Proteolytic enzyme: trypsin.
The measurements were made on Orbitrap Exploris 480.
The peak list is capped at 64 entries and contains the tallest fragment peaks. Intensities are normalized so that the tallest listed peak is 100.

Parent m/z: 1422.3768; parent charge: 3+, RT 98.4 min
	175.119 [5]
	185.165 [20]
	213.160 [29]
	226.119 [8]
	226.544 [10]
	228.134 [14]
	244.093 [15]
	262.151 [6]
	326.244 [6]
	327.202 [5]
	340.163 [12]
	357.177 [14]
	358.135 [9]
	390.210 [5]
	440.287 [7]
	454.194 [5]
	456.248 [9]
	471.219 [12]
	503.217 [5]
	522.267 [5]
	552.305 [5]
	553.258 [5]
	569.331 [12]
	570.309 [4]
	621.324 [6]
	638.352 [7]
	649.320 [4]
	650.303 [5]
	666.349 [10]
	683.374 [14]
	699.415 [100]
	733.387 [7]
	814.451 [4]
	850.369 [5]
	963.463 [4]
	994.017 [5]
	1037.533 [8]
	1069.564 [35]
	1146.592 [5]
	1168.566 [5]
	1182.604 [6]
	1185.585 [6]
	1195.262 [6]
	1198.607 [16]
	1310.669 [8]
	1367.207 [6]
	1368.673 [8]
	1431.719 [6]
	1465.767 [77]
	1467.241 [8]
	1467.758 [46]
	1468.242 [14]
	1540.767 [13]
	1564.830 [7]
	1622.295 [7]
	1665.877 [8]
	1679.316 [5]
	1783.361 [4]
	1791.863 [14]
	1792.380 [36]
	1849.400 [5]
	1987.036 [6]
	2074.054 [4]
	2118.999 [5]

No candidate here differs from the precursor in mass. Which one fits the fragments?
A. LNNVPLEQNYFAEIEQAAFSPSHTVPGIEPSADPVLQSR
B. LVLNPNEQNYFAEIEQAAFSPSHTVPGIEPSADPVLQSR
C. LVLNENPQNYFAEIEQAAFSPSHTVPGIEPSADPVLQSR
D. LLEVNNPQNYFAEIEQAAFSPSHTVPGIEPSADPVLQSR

Option C, LVLNENPQNYFAEIEQAAFSPSHTVPGIEPSADPVLQSR. Looking at matched b and y ions, we get 25 for A, 27 for B, 30 for C and 27 for D.

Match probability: 0.99
Peak annotations: y1 = 175.119; a2 = 185.165; b2 = 213.160; internal PQ = 226.119; internal LN = 228.134; internal NE = 244.093; y2 = 262.151; b3 = 326.244; internal VLN = 327.202; internal NPQ = 340.163; internal LNE = 357.177; internal NEN = 358.135; y3 = 390.210; b4 = 440.287; internal VLNE = 456.248; internal LNEN = 471.219; internal PSHTV = 522.267; b5-NH3 = 552.305; b5 = 569.331; b6-NH3 = 666.349; b6 = 683.374; y6 = 699.415; y14²⁺ = 733.387; y7 = 814.451; y19²⁺ = 994.017; y20²⁺ = 1037.533; y10 = 1069.564; y22²⁺ = 1146.592; b10-NH3 = 1168.566; b10 = 1185.585; y11 = 1198.607; y25²⁺ = 1310.669; y26²⁺ = 1367.207; y27²⁺ = 1431.719; y14 = 1465.767; y28²⁺ = 1467.241; y29²⁺ = 1540.767; y15 = 1564.830; y30²⁺ = 1622.295; y16 = 1665.877; y31²⁺ = 1679.316; y33-NH3²⁺ = 1783.361; y33²⁺ = 1791.863; y19 = 1987.036; y20 = 2074.054